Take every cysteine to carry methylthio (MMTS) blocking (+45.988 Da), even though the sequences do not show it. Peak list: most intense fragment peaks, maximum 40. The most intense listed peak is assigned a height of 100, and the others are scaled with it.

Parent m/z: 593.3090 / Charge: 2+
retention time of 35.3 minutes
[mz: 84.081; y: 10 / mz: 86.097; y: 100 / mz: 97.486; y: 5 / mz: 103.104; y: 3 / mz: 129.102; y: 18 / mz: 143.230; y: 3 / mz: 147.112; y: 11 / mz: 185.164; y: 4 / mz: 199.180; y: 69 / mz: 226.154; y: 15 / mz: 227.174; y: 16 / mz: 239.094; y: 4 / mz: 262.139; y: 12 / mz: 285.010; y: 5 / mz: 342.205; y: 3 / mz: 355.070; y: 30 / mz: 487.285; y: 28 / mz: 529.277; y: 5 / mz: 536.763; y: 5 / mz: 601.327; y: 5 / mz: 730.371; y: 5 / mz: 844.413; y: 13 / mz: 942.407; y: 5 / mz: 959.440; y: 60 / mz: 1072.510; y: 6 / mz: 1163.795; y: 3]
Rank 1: LLDNENPKDK, probability 99%
Modifications: none | Chemical formula: C50H84N14O19 | Bonds covered: 8 of 9 | Observed mass: 1184.603 Da | Residues whose order the peaks leave open: P7-K8
Assignments:
84.081	imm. K-NH3
86.097	imm. L/I
129.102	y1-H2O
147.112	y1
199.180	a2
226.154	int. PK
227.174	b2
262.139	y2
342.205	b3
487.285	y4
536.763	y9(2+)
601.327	y5
730.371	y6
844.413	y7
942.407	y8-NH3
959.440	y8

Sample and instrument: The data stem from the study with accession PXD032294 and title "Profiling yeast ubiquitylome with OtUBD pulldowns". The material is from Saccharomyces cerevisiae. Recorded for this sample: material: whole cell lysate, affinity pulldown eluate; medium: YPD; time: mid-exponential phase. The protease used was trypsin. Spectrometer: Q Exactive.